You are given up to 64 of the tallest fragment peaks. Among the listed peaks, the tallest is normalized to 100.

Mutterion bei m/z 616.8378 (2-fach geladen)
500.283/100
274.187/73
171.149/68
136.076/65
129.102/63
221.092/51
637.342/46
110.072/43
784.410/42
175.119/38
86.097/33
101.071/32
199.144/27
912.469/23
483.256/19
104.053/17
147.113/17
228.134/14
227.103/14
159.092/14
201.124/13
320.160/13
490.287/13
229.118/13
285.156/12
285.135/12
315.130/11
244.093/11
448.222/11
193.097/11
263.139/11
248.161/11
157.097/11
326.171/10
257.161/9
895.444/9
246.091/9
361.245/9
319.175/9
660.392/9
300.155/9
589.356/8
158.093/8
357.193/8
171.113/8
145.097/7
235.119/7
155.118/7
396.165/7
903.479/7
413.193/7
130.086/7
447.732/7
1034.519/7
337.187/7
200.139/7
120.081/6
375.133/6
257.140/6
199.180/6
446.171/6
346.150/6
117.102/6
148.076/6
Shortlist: {"VVMNEAVELTK": 0.90}
Modifications: none | Elemental formula: C53H93N13O18S | Theoretical neutral mass: 1231.6482 Da | Error: +10.4 ppm | Bond coverage: 8 of 10 | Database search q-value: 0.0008 | Source protein: Transcription antitermination protein NusB (nusB, P65577) | Residues: 99-109 | Order not fixed by the main ion series: N4-E5
Annotation: [(171.149, "a(2)"), (129.102, "y(1)-18"), (86.097, "immonium L/I"), (199.144, "b(2)"), (104.053, "immonium M"), (147.113, "y(1)"), (490.287, "y(4)"), (248.161, "y(2)"), (361.245, "y(3)"), (660.392, "y(6)"), (589.356, "y(5)"), (903.479, "y(8)"), (130.086, "y(1)-17"), (1034.519, "y(9)")]

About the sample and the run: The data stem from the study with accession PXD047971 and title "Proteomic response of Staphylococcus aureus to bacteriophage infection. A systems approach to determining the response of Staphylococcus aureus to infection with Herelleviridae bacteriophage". Origin (species): Staphylococcus aureus. Sample details: strain: SA191REV (sequence type 239); material: cells; medium: LB. Digestion: trypsin. The instrument used was Q Exactive HF.